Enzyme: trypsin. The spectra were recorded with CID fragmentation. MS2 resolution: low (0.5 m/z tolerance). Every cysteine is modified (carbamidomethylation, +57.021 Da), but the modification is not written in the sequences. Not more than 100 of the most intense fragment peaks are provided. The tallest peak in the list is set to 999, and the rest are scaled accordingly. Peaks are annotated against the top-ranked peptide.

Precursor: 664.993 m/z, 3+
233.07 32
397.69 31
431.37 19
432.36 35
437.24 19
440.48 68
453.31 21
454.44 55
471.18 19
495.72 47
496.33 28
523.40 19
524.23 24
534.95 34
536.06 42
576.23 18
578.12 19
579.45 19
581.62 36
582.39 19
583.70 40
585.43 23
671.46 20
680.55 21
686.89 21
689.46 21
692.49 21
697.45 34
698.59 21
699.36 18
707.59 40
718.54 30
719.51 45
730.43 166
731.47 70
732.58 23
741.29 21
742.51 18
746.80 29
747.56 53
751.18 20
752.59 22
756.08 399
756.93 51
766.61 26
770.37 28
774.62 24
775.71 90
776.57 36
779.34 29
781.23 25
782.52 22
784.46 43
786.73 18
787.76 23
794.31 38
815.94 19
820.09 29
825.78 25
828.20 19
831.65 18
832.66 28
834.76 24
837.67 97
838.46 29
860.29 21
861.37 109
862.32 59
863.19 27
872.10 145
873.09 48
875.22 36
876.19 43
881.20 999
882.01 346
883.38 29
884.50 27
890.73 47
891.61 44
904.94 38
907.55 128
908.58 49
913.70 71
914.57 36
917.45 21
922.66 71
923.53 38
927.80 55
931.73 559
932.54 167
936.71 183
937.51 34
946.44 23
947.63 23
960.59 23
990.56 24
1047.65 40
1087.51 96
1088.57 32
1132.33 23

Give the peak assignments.
y4 432.36, y7 +LGQ 730.43, y8 +M 861.37, y9 +W 1047.65, y13^2 756.08, y14^2 +Y 837.67, y15^2 +S 881.20, y16^2 +T 931.73, b2 +MT 233.07, b8 946.44, y15-H2O^2 872.10, y7 13C 731.47, y8 13C 862.32

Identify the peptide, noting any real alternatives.
MTSYPHTQWMLGQLTAK, 0.99